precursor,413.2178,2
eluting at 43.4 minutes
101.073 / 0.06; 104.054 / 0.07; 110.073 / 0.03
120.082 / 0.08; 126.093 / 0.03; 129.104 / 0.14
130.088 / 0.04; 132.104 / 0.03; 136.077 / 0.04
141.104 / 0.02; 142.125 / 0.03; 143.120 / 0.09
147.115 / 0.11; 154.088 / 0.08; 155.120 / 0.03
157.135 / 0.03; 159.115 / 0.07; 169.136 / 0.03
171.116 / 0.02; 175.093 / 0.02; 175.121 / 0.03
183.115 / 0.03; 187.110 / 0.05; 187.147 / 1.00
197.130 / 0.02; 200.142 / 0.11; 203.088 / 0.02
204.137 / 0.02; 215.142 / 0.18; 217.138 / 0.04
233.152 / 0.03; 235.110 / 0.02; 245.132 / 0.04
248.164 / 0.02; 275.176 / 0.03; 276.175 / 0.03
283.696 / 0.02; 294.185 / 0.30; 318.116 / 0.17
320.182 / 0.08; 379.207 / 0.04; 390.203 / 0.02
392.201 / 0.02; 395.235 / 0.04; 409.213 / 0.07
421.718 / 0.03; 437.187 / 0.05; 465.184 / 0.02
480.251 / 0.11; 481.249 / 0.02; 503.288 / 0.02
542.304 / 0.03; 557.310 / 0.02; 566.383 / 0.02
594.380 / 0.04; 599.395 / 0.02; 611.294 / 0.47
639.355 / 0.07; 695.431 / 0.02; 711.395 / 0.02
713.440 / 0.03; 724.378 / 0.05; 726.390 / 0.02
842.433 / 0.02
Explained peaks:
* 104.054 = immonium M
* 120.082 = immonium F
* 129.104 = y1-H2O
* 130.088 = y1-NH3
* 147.115 = y1
* 175.093 = int MA-CO
* 187.147 = a2
* 197.130 = b2-H2O
* 203.088 = int MA
* 215.142 = b2
* 276.175 = y2-H2O
* 294.185 = y2
* 318.116 = int MAD
* 409.213 = y3
* 465.184 = int MADF
* 480.251 = y4
* 611.294 = y5
* 724.378 = y6
Match: TLMADFK [very strong]
Modifications: none
Monoisotopic mass: 824.4102 Da
Explained intensity: 64%
Bond coverage: 6 of 6
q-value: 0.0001
Neutral mass: 824.421 Da
Likely interfering peptide: VSPFFTK, 2+, precursor 413.24. Ions: b2 187.110, y2 248.164, y3 395.235, y4 542.304, y5 639.355, y6 726.390

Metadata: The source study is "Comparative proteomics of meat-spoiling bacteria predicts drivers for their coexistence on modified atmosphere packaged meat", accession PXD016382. Experimental condition: material: bacterial cells; medium: meat simulation medium; time: exponential growth phase. Proteins were cut into peptides with trypsin. Mass spectrometer Q Exactive HF-X, fragmentation HCD.